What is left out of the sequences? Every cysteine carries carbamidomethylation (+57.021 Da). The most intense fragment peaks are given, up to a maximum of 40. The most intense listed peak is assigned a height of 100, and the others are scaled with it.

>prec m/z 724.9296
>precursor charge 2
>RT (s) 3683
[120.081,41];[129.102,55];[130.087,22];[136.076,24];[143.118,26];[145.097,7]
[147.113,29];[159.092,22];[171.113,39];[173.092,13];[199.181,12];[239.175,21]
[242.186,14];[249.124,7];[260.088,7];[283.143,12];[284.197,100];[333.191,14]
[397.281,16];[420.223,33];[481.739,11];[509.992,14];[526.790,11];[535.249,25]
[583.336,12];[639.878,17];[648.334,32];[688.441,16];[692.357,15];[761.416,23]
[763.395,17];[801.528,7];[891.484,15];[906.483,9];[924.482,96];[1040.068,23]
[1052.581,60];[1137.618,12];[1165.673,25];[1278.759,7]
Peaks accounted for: 147.113 y1, 333.191 y2, 420.223 y3, 535.249 y4, 648.334 y5, 761.416 y6, 924.482 y7, 1052.581 y8, 526.790 y8++, 1165.673 y9, 583.336 y9++, 1278.759 y10, 639.878 y10++, 171.113 b2, 284.197 b3, 397.281 b4, 688.441 b6, 801.528 b7, 129.102 y1-H2O, 130.087 y1-NH3, 906.483 y7-H2O, 143.118 a2, 242.186 LK internal, 136.076 imm(Y), 159.092 imm(W)
Match: GLLLKYILDSWK, almost certain, 99%
Modified residues: none
Chemical formula: C71H113N15O17
Calculated mass: 1447.8439 Da
Mass error: +0.5 ppm
Matched intensity: 76%
Backbone bonds with an ion: 10 of 11
Organism: Homo sapiens

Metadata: organism=Homo sapiens. MS2 fragmentation method: HCD.